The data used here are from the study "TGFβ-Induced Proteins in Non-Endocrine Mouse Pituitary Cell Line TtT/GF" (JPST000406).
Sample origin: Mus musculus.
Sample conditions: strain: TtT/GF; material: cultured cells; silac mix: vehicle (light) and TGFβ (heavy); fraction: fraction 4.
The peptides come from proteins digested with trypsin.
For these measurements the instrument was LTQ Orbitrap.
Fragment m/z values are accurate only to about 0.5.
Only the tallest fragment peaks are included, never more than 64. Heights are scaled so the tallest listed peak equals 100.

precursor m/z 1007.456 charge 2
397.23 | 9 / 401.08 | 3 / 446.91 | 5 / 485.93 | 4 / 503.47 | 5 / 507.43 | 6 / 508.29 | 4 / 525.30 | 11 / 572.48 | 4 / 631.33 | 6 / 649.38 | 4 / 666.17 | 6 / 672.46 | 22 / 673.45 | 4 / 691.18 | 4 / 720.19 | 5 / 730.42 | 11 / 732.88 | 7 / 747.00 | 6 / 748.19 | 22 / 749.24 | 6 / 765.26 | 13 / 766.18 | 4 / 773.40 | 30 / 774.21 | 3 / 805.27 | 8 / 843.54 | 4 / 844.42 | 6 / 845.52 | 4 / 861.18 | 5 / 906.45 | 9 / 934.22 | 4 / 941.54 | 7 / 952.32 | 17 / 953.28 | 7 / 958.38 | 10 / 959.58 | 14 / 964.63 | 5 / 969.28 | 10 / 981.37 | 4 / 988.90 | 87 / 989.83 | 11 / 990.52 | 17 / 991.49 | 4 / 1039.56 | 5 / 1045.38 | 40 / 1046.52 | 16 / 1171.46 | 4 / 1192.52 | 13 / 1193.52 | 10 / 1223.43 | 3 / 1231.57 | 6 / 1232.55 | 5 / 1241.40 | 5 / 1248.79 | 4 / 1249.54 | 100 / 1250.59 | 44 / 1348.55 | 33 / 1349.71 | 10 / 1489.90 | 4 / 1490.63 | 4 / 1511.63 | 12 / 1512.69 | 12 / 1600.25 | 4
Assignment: MAGNEYVGFSNATFQSER[+6.0201]
Est. probability: 99%
Calculated mass: 2012.8994 Da; Explained intensity: 66%; Backbone bonds with an ion: 12 of 17; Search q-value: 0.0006; Source protein: Glutaminase kidney isoform, mitochondrial (Gls, D3Z7P3); Residues: 370-387; Protein's organism: Mus musculus; Neutral mass: 2012.897 Da
Annotated peaks:
  397.23 y3
  525.30 y4
  672.46 y5
  773.40 y6
  844.42 y7
  958.38 y8
  1045.38 y9
  1192.52 y10
  1249.54 y11
  1348.55 y12
  1511.63 y13
  906.45 y16(2+)
  666.17 b6
  765.26 b7
  969.28 b9
  1241.40 b12
  1231.57 y11-H2O
  649.38 b6-NH3
  748.19 b7-NH3
  805.27 b8-NH3
  952.32 b9-NH3
  1223.43 b12-H2O
  673.45 y5 13C
  749.24 b7-NH3 13C
  766.18 b7 13C
  774.21 y6 13C
  845.52 y7 13C
  953.28 b9-NH3 13C
  1046.52 y9 13C
  1193.52 y10 13C
  1250.59 y11 13C
  1349.71 y12 13C
  1512.69 y13 13C